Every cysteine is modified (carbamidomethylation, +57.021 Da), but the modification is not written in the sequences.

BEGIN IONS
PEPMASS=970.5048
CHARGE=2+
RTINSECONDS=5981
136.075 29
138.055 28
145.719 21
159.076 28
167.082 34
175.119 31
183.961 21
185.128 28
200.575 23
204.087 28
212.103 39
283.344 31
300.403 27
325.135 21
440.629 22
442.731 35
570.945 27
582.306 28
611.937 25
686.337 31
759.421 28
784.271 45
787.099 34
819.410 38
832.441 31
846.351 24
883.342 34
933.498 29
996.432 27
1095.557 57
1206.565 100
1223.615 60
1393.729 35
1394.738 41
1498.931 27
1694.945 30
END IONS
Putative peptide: IAQSFGLQYLSSGHYLR - probable, 90%
Elemental formula: C89H134N24O25; Theoretical neutral mass: 1938.9952 Da; Share of listed intensity explained: 27%; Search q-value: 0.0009; From protein: GTP:AMP phosphotransferase AK3, mitochondrial (AK3, A0A8C4IMU6); Protein's organism: Dicentrarchus labrax; Neutral mass: 1938.995 Da; Order taken from the database: I1-A2, Q3-F5, G6-L7, Y9-L10, S11-L16
Peak labels: 1223.615 is y10; 1095.557 is y9; 1394.738 is y12 iso1; 819.410 is y7; 1393.729 is y12; 175.119 is y1; 136.075 is Y immonium; 185.128 is b2

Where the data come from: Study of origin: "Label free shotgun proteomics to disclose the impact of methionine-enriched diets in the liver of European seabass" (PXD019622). Taxon: Dicentrarchus labrax. Sample details: material: liver; time: 85 days of feeding. The peptides come from proteins digested with trypsin. MS instrument: Q Exactive.